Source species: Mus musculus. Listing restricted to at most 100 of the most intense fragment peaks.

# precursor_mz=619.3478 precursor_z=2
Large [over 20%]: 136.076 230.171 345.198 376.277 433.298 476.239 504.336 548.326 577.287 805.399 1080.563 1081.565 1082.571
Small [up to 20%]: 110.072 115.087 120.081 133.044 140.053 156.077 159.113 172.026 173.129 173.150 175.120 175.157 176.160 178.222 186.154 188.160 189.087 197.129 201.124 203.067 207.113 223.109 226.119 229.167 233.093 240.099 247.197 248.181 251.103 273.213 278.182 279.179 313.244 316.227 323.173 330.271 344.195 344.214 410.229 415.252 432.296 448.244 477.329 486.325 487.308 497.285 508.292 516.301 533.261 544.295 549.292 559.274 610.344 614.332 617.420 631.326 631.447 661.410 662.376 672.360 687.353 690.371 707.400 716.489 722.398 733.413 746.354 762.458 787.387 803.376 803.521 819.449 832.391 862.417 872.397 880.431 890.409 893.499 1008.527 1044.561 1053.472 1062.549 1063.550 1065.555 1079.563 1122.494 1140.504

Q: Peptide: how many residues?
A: Length: 7 residues.

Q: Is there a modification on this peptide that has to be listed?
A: Yes, the peptide bears a TMT 6/10/11-plex tag on the N-terminus, deamidation on N1 and a TMT 6/10/11-plex tag on K7.

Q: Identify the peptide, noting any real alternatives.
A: [+229.1629]-N[+0.9840]MTIDGK[+229.1629]
Match confidence: 0.99
Not ruled out: none close

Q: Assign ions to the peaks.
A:
  230.171 whole tag
  233.093 int. MT
  345.198 b1
  376.277 y1
  433.298 y2
  448.244 a2
  476.239 b2
  548.326 y3
  549.292 a3
  559.274 b3-18
  577.287 b3
  610.344 precursor-18^2
  661.410 y4
  662.376 a4
  672.360 b4-18
  690.371 b4
  762.458 y5
  787.387 b5-18
  805.399 b5
  862.417 b6
  893.499 y6

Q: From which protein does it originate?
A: N-acetylglucosamine-1-phosphotransferase subunits alpha/beta (Gnptab, Q69ZN6), residues 287 to 293.

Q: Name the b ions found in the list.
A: b1, b2, b3, b4, b5 and b6.

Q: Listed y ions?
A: y1, y2, y3, y4, y5 and y6.

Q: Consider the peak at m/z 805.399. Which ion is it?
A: m/z 805.399 is b5: the first 5 residues (NMTID), charge 1+.